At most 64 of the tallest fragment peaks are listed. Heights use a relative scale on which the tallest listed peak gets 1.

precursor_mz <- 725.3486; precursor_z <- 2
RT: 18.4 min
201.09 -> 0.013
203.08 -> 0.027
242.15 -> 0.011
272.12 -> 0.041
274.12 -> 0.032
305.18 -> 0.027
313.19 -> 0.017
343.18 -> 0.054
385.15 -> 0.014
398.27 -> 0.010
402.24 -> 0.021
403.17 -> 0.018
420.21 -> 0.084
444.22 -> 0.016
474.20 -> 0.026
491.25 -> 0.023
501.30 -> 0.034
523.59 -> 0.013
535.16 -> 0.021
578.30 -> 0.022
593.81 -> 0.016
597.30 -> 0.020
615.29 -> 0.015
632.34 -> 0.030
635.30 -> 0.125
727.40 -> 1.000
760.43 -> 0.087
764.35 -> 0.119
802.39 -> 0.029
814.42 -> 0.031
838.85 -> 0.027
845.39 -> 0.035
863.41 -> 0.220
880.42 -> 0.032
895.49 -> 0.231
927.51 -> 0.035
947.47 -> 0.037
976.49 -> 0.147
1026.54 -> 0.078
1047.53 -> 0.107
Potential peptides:
* MAAEAIVEGSAN[Deamidated]GTK (firm)
Modified residues: deamidation on N12
Molecular formula: C59H100N16O24S
Calculated monoisotopic mass: 1448.6817 Da
Precursor error: +0.6 ppm
Backbone bonds with an ion: 10 of 14
Order taken from the database: M1-A2, G9-S10, G13-K15
Peak annotations: 305.18 (y3), 420.21 (y4), 491.25 (y5), 635.30 (y7), 764.35 (y8), 863.41 (y9), 976.49 (y10), 1047.53 (y11), 203.08 (b2), 274.12 (b3), 403.17 (b4), 474.20 (b5), 845.39 (y9-18), 385.15 (b4-18), 272.12 (internal AAE)

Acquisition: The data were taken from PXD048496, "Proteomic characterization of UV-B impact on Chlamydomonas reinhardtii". Sample origin: Chlamydomonas reinhardtii. Conditions of this sample: material: cells, membrane-enriched pellet; treatment: UV-B; time: 16 h; medium: High Salt Medium. Digested with trypsin. Data were collected on Q Exactive HF.